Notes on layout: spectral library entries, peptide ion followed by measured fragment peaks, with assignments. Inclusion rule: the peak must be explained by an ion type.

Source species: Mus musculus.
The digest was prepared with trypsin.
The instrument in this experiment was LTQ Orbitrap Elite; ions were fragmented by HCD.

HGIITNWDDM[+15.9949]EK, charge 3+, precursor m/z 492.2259
129.102	115	y1-18
147.112	167	y1
159.091	850	immonium W
187.144	724	int(IT-28)
215.139	288	int(IT)
252.650	272	b5-18^2+
276.155	108	y2
411.651	348	y6-17^2+
421.255	881	b4
423.189	185	y3
474.220	218	y4-64
486.552	469	precursor-17^3+
504.293	390	b5-18
522.303	274	b5
538.217	634	y4
589.246	255	y5-64
618.335	201	b6-18
636.345	921	b6
653.244	999	y5
775.324	167	y6-64
839.323	425	y6
936.339	133	y7-17
Match confidence: high

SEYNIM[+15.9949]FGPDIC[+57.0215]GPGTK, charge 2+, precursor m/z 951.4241
217.082	284	b2
278.112	309	int(YN)
402.233	160	y4
459.257	281	y5
494.188	298	b4
607.272	377	b5
619.288	282	y6
754.300	270	b6
901.367	156	b7
919.419	197	precursor-64^2+
944.450	487	y9
1001.470	999	y10
1148.537	839	y11
1231.577	197	y12-64
1295.573	746	y12
Match confidence: high